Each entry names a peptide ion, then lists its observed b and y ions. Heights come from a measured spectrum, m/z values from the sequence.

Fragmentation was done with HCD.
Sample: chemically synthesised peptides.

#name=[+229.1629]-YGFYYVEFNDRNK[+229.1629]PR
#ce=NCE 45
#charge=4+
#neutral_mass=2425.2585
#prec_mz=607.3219
|| m/e || RelativeIntensity || Ion ||
|| 175.119 || 33 || y1 ||
|| 272.172 || 15 || y2 ||
|| 300.529 || 7 || y5+++ ||
|| 315.218 || 1 || y3++ ||
|| 372.240 || 7 || y4++ ||
|| 393.234 || 22 || b1 ||
|| 425.909 || 4 || y8+++ ||
|| 450.255 || 71 || b2 ||
|| 507.804 || 2 || y6++ ||
|| 564.825 || 2 || y7++ ||
|| 597.323 || 100 || b3 ||
|| 629.430 || 2 || y3 ||
|| 638.360 || 6 || y8++ ||
|| 702.881 || 7 || y9++ ||
|| 743.473 || 6 || y4 ||
|| 752.415 || 8 || y10++ ||
|| 760.387 || 45 || b4 ||
|| 833.947 || 5 || y11++ ||
|| 915.478 || 3 || y12++ ||
|| 923.450 || 13 || b5 ||
|| 1017.523 || 2 || y14++ ||
|| 1022.518 || 1 || b6 ||

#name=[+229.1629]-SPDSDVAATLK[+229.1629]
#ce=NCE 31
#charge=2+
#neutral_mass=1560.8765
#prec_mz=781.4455
|| m/e || RelativeIntensity || Ion ||
|| 317.202 || 100 || b1 ||
|| 376.276 || 53 || y1 ||
|| 489.360 || 23 || y2 ||
|| 529.282 || 83 || b3 ||
|| 590.407 || 31 || y3 ||
|| 616.314 || 6 || b4 ||
|| 623.348 || 13 || y10++ ||
|| 661.445 || 26 || y4 ||
|| 731.341 || 72 || b5 ||
|| 732.482 || 32 || y5 ||
|| 830.409 || 18 || b6 ||
|| 831.550 || 58 || y6 ||
|| 901.446 || 19 || b7 ||
|| 946.577 || 6 || y7 ||
|| 972.484 || 19 || b8 ||
|| 1033.609 || 56 || y8 ||
|| 1073.531 || 12 || b9 ||
|| 1148.636 || 3 || y9 ||
|| 1186.615 || 13 || b10 ||
|| 1245.689 || 64 || y10 ||

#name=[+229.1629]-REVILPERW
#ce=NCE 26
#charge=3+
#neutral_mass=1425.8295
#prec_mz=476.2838
|| m/e || RelativeIntensity || Ion ||
|| 193.639 || 6 || b1++ ||
|| 205.097 || 8 || y1 ||
|| 258.161 || 16 || b2++ ||
|| 294.150 || 14 || y4++ ||
|| 307.695 || 9 || b3++ ||
|| 350.692 || 4 || y5++ ||
|| 361.198 || 19 || y2 ||
|| 364.237 || 20 || b4++ ||
|| 420.779 || 47 || b5++ ||
|| 469.305 || 6 || b6++ ||
|| 490.241 || 3 || y3 ||
|| 533.827 || 59 || b7++ ||
|| 587.294 || 100 || y4 ||
|| 700.378 || 29 || y5 ||
|| 727.466 || 11 || b4 ||
|| 813.462 || 11 || y6 ||
|| 840.550 || 8 || b5 ||
|| 912.530 || 16 || y7 ||
|| 1041.573 || 4 || y8 ||

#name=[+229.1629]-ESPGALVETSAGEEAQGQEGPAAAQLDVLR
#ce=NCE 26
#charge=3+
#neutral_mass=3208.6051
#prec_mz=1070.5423
|| m/e || RelativeIntensity || Ion ||
|| 175.119 || 33 || y1 ||
|| 288.203 || 21 || y2 ||
|| 387.271 || 11 || y3 ||
|| 446.245 || 12 || b2 ||
|| 502.298 || 28 || y4 ||
|| 615.382 || 23 || y5 ||
|| 671.356 || 7 || b5 ||
|| 712.878 || 19 || y14++ ||
|| 743.441 || 25 || y6 ||
|| 776.908 || 9 || y15++ ||
|| 784.440 || 23 || b6 ||
|| 814.478 || 65 || y7 ||
|| 883.509 || 49 || b7 ||
|| 885.515 || 26 || y8 ||
|| 1012.551 || 35 || b8 ||
|| 1053.605 || 53 || y10 ||
|| 1110.627 || 100 || y11 ||
|| 1113.599 || 35 || b9 ||
|| 1200.631 || 19 || b10 ||
|| 1239.669 || 51 || y12 ||
|| 1271.668 || 32 || b11 ||
|| 1367.728 || 7 || y13 ||
|| 1424.749 || 58 || y14 ||
|| 1457.732 || 19 || b13 ||
|| 1552.808 || 11 || y15 ||
|| 1586.775 || 11 || b14 ||
|| 1657.812 || 21 || b15 ||
|| 1785.870 || 19 || b16 ||

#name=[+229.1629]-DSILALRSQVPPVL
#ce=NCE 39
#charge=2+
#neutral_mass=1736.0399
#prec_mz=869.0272
|| m/e || RelativeIntensity || Ion ||
|| 231.170 || 6 || y2 ||
|| 328.223 || 27 || y3 ||
|| 345.197 || 39 || b1 ||
|| 425.276 || 100 || y4 ||
|| 432.229 || 24 || b2 ||
|| 499.813 || 10 || b7++ ||
|| 543.329 || 11 || b8++ ||
|| 545.313 || 25 || b3 ||
|| 607.359 || 46 || b9++ ||
|| 656.893 || 20 || b10++ ||
|| 658.397 || 27 || b4 ||
|| 705.419 || 28 || b11++ ||
|| 729.434 || 38 || b5 ||
|| 753.946 || 7 || b12++ ||
|| 803.480 || 6 || b13++ ||
|| 842.518 || 16 || b6 ||
|| 1008.620 || 4 || y9 ||
|| 1079.657 || 10 || y10 ||
|| 1085.652 || 6 || b8 ||
|| 1192.741 || 11 || y11 ||
|| 1213.710 || 20 || b9 ||
|| 1305.825 || 4 || y12 ||
|| 1312.779 || 11 || b10 ||
|| 1392.857 || 17 || y13 ||

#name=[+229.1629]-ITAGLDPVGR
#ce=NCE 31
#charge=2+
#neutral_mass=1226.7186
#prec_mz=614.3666
|| m/e || RelativeIntensity || Ion ||
|| 175.119 || 4 || y1 ||
|| 232.140 || 1 || y2 ||
|| 343.254 || 9 || b1 ||
|| 428.262 || 91 || y4 ||
|| 444.302 || 4 || b2 ||
|| 515.339 || 3 || b3 ||
|| 572.361 || 3 || b4 ||
|| 685.445 || 4 || b5 ||
|| 713.394 || 3 || y7 ||
|| 784.431 || 3 || y8 ||
|| 800.472 || 100 || b6 ||
|| 885.479 || 13 || y9 ||
|| 897.524 || 1 || b7 ||
|| 996.593 || 3 || b8 ||
|| 1053.614 || 2 || b9 ||

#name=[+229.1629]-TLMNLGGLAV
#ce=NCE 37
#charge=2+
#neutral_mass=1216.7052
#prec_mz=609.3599
|| m/e || RelativeIntensity || Ion ||
|| 118.086 || 8 || y1 ||
|| 189.123 || 18 || y2 ||
|| 331.218 || 5 || b1 ||
|| 444.302 || 15 || b2 ||
|| 575.342 || 15 || b3 ||
|| 689.385 || 63 || b4 ||
|| 802.469 || 10 || b5 ||
|| 859.491 || 16 || b6 ||
|| 916.512 || 100 || b7 ||
|| 1029.596 || 6 || b8 ||
|| 1100.634 || 3 || b9 ||

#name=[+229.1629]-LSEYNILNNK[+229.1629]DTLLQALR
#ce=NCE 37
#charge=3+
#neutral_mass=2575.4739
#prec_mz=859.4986
|| m/e || RelativeIntensity || Ion ||
|| 175.119 || 80 || y1 ||
|| 288.203 || 9 || y2 ||
|| 343.254 || 100 || b1 ||
|| 359.240 || 13 || y3 ||
|| 430.286 || 16 || b2 ||
|| 487.299 || 12 || y4 ||
|| 559.329 || 43 || b3 ||
|| 600.383 || 25 || y5 ||
|| 643.903 || 10 || y9++ ||
|| 700.925 || 16 || y10++ ||
|| 713.467 || 12 || y6 ||
|| 722.392 || 22 || b4 ||
|| 757.946 || 23 || y11++ ||
|| 814.515 || 87 || y7 ||
|| 824.477 || 16 || b10++ ||
|| 836.435 || 72 || b5 ||
|| 871.030 || 6 || y13++ ||
|| 881.991 || 64 || b11++ ||
|| 928.052 || 17 || y14++ ||
|| 929.541 || 20 || y8 ||
|| 932.514 || 35 || b12++ ||
|| 949.519 || 57 || b6 ||
|| 989.057 || 30 || b13++ ||
|| 1009.583 || 26 || y15++ ||
|| 1045.599 || 32 || b14++ ||
|| 1062.603 || 19 || b7 ||
|| 1074.105 || 12 || y16++ ||
|| 1109.628 || 38 || b15++ ||
|| 1117.621 || 46 || y17++ ||
|| 1145.146 || 12 || b16++ ||
|| 1176.646 || 9 || b8 ||
|| 1201.688 || 52 || b17++ ||
|| 1286.799 || 7 || y9 ||
|| 1290.689 || 6 || b9 ||
|| 1400.842 || 9 || y10 ||
|| 1514.885 || 17 || y11 ||

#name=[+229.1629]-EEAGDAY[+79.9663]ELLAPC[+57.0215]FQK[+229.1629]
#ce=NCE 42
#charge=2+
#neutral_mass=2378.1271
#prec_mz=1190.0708
|| m/e || RelativeIntensity || Ion ||
|| 359.213 || 51 || b1 ||
|| 376.276 || 95 || y1 ||
|| 488.255 || 61 || b2 ||
|| 504.334 || 21 || y2 ||
|| 559.292 || 23 || b3 ||
|| 616.314 || 12 || b4 ||
|| 651.403 || 25 || y3 ||
|| 731.341 || 100 || b5 ||
|| 802.378 || 33 || b6 ||
|| 811.433 || 14 || y4 ||
|| 908.486 || 72 || y5 ||
|| 979.523 || 18 || y6 ||
|| 1045.408 || 14 || b7 ||
|| 1174.450 || 23 || b8 ||
|| 1287.534 || 11 || b9 ||
|| 1400.618 || 8 || b10 ||

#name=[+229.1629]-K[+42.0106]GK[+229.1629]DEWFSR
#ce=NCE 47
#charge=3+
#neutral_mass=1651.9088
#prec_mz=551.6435
|| m/e || RelativeIntensity || Ion ||
|| 175.119 || 100 || y1 ||
|| 200.642 || 3 || b1++ ||
|| 262.151 || 23 || y2 ||
|| 400.276 || 32 || b1 ||
|| 407.781 || 11 || b3++ ||
|| 409.219 || 17 || y3 ||
|| 457.297 || 10 || b2 ||
|| 465.295 || 96 || b4++ ||
|| 529.816 || 61 || b5++ ||
|| 595.299 || 38 || y4 ||
|| 622.856 || 7 || b6++ ||
|| 627.327 || 5 || y8++ ||
|| 724.341 || 44 || y5 ||
|| 839.368 || 6 || y6 ||

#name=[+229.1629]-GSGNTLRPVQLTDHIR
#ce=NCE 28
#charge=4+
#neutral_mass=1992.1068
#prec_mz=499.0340
|| m/e || RelativeIntensity || Ion ||
|| 175.119 || 12 || y1 ||
|| 213.135 || 15 || y3++ ||
|| 270.648 || 8 || y4++ ||
|| 288.203 || 8 || y2 ||
|| 321.172 || 12 || y5++ ||
|| 377.714 || 8 || y6++ ||
|| 425.262 || 23 || y3 ||
|| 431.245 || 8 || b3 ||
|| 458.264 || 15 || b7++ ||
|| 491.277 || 4 || y8++ ||
|| 539.804 || 8 || y9++ ||
|| 540.289 || 46 || y4 ||
|| 545.288 || 8 || b4 ||
|| 556.325 || 85 || b9++ ||
|| 569.311 || 8 || b14+++ ||
|| 569.648 || 4 || y15+++ ||
|| 607.006 || 8 || b15+++ ||
|| 617.854 || 4 || y10++ ||
|| 620.354 || 100 || b10++ ||
|| 641.337 || 46 || y5 ||
|| 646.336 || 4 || b5 ||
|| 674.396 || 8 || y11++ ||
|| 676.896 || 27 || b11++ ||
|| 724.920 || 4 || y12++ ||
|| 754.421 || 19 || y6 ||
|| 784.933 || 8 || b13++ ||

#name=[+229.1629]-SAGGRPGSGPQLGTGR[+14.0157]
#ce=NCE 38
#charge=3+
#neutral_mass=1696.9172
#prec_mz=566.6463
|| m/e || RelativeIntensity || Ion ||
|| 189.135 || 52 || y1 ||
|| 246.156 || 7 || y2 ||
|| 317.202 || 19 || b1 ||
|| 329.695 || 100 || b5++ ||
|| 347.204 || 8 || y3 ||
|| 371.714 || 21 || y7++ ||
|| 388.239 || 17 || b2 ||
|| 404.225 || 65 || y4 ||
|| 406.732 || 9 || b7++ ||
|| 445.261 || 14 || b3 ||
|| 450.248 || 7 || b8++ ||
|| 478.759 || 35 || b9++ ||
|| 502.282 || 25 || b4 ||
|| 517.309 || 40 || y5 ||
|| 520.778 || 37 || y11++ ||
|| 527.286 || 7 || b10++ ||
|| 591.315 || 62 || b11++ ||
|| 645.368 || 15 || y6 ||
|| 647.857 || 21 || b12++ ||
|| 655.850 || 15 || y14++ ||
|| 658.383 || 8 || b5 ||
|| 676.368 || 35 || b13++ ||
|| 691.368 || 37 || y15++ ||
|| 726.891 || 27 || b14++ ||
|| 742.421 || 37 || y7 ||
|| 755.402 || 52 || b15++ ||
|| 799.442 || 33 || y8 ||
|| 886.474 || 12 || y9 ||
|| 943.496 || 12 || y10 ||
|| 1040.548 || 57 || y11 ||

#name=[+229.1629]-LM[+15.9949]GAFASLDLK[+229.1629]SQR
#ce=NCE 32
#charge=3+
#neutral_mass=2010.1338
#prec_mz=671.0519
|| m/e || RelativeIntensity || Ion ||
|| 175.119 || 17 || y1 ||
|| 303.178 || 2 || y2 ||
|| 343.254 || 13 || b1 ||
|| 374.237 || 3 || y4++ ||
|| 390.210 || 4 || y3 ||
|| 430.779 || 100 || y5++ ||
|| 488.293 || 5 || y6++ ||
|| 490.290 || 3 || b2 ||
|| 544.835 || 4 || y7++ ||
|| 547.311 || 2 || b3 ||
|| 588.351 || 5 || y8++ ||
|| 618.348 || 7 || b4 ||
|| 623.869 || 3 || y9++ ||
|| 697.404 || 5 || y10++ ||
|| 732.922 || 3 || y11++ ||
|| 747.467 || 2 || y4 ||
|| 761.433 || 14 || y12++ ||
|| 765.417 || 6 || b5 ||
|| 811.473 || 9 || b11++ ||
|| 834.951 || 13 || y13++ ||
|| 836.454 || 5 || b6 ||
|| 854.989 || 4 || b12++ ||
|| 919.018 || 10 || b13++ ||
|| 923.486 || 4 || b7 ||
|| 975.578 || 4 || y6 ||
|| 1036.570 || 1 || b8 ||
|| 1151.597 || 15 || b9 ||
|| 1175.695 || 3 || y8 ||
|| 1246.732 || 2 || y9 ||
|| 1393.800 || 1 || y10 ||